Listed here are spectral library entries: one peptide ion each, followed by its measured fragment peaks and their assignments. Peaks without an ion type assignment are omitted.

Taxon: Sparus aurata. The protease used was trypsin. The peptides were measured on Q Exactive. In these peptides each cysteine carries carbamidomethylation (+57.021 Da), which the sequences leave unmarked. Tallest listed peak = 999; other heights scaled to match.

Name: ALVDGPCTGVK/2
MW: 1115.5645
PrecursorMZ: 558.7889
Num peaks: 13
84.081 151 immonium K-NH3
86.097 783 immonium L/I
129.102 288 y1-H2O
130.087 125 y1-NH3
147.113 140 y1
157.133 999 a2
185.128 789 b2
284.198 91 b3
359.680 102 y7^2+
404.247 79 y4
661.333 130 y6
718.354 344 y7
833.383 384 y8
Probability: 0.99